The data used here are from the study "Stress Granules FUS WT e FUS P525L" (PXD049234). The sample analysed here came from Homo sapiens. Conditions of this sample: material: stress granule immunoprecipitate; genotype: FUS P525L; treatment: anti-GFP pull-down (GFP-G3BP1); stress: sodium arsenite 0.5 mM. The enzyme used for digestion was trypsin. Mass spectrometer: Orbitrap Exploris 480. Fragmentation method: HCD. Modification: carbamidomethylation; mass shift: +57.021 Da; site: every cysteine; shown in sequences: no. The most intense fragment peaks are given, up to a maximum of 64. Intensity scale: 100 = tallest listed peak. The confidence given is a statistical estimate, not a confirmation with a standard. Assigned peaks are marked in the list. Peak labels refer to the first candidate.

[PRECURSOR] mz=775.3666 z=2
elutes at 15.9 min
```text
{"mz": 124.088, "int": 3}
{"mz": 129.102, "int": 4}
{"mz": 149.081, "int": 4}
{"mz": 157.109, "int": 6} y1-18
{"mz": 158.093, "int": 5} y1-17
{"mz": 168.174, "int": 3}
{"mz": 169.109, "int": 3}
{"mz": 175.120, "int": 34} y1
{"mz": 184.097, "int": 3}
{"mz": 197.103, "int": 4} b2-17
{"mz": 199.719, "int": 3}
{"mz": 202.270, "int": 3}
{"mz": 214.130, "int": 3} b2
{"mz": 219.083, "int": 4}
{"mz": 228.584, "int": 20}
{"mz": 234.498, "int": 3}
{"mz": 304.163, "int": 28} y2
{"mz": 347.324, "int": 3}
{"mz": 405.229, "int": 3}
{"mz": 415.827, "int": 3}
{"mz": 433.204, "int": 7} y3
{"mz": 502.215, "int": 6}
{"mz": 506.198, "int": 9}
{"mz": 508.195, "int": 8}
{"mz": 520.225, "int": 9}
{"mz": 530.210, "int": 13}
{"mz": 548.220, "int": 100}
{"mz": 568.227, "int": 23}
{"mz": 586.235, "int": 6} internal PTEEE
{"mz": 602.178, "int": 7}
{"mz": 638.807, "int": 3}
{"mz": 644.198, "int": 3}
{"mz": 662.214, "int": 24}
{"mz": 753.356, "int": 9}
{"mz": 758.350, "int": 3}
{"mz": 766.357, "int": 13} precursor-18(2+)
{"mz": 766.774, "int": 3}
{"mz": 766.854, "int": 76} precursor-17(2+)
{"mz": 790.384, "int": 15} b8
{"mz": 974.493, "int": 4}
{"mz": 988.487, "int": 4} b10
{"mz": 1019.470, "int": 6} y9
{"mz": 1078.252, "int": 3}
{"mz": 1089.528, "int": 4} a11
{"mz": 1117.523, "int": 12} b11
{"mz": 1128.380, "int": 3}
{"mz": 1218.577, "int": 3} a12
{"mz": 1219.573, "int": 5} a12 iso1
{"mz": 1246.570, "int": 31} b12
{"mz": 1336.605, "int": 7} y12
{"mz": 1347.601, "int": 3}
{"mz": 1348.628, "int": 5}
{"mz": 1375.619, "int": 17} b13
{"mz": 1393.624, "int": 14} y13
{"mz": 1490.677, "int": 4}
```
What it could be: {"RGPGYTSAPTEEER": "confident"}
Mods: none; Monoisotopic mass: 1548.7168 Da; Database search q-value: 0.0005; Organism: Homo sapiens